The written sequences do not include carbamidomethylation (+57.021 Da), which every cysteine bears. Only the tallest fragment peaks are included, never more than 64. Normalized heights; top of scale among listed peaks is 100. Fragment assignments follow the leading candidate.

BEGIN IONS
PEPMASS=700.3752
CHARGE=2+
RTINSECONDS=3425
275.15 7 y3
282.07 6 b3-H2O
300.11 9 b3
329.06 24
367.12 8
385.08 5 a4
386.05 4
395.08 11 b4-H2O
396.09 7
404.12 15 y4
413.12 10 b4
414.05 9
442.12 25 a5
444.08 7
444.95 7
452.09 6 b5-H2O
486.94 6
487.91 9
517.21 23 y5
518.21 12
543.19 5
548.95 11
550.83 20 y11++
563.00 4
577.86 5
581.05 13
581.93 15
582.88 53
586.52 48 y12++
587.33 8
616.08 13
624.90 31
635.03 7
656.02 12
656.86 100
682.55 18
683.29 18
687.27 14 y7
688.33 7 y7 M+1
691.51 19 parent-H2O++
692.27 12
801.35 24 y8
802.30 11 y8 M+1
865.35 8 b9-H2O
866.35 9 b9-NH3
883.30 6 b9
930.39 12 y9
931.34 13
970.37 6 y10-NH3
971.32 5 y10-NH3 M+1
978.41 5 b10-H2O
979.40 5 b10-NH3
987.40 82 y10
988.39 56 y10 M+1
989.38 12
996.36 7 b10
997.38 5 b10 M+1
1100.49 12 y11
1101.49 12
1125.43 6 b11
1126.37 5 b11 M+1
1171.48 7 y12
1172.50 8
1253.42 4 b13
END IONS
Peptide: EVALGENGIIEGAK (high, 99%)
Modifications: none
Precursor mass error: +0.3 ppm
Matched intensity: 52%
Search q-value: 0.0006
Species: Escherichia coli
Observed mass: 1398.736 Da
Residues the ladder does not order: E1-V2, G8-I9, G12-A13

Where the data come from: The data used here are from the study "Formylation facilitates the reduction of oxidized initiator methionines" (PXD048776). Sample species: Escherichia coli. Sample details: method: C18 nanoLC, Orbitrap Fusion Lumos, positive mode, DDA CID. The protease used was trypsin. Precursor fragmentation: CID. Fragment tolerance: 0.5 m/z.